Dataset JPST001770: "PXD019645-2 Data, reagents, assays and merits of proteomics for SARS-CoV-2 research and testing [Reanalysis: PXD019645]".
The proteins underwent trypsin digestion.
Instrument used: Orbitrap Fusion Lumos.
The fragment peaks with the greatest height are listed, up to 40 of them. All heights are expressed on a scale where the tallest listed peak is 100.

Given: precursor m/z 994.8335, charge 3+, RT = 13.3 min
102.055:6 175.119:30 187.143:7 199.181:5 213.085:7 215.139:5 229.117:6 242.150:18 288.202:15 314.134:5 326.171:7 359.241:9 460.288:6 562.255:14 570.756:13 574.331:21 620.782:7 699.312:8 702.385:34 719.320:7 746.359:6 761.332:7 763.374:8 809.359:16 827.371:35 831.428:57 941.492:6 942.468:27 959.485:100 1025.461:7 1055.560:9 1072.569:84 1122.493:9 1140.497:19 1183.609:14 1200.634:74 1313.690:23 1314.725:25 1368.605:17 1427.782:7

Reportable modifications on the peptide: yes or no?
Yep: oxidation on M4.

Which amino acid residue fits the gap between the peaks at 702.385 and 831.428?
They sit 129.043 apart, and that matches glutamate (E) (residue mass 129.043).

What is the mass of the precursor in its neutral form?
Evaluating 3 × (m/z − 1.00728) gives 2981.479 Da.

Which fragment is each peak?
y8 959.485
y9 1072.569
y10 1200.634
y7 831.428
b7 827.371
y6 702.385
y1 175.119
y8-17 942.468
y5 574.331
b10 1140.497
int(LQ) 242.150
b12 1368.605
b7-18 809.359
y2 288.202
b5 562.255
y10-17 1183.609
b10(2+) 570.756
y3 359.241
y9-17 1055.560
b10-18 1122.493
b7-64 763.374
b6 699.312
int(TI-28) 187.143
b9 1025.461
b13-18(2+) 719.320
b3-18 326.171
b2-18 213.085
int(VE) 229.117
y8-18 941.492
y4 460.288
a1 102.055
int(TI) 215.139
int(PTD) 314.134

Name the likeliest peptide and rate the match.
ETIM[Oxidation]AHQPTDVESTLLQLQEQNTAIR (confidence 0.99)

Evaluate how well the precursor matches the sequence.
A theoretical m/z of 994.8327 puts the error at +0.8 ppm.

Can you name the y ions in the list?
y1, y2, y3, y4, y5, y6, y7, y8, y9 and y10.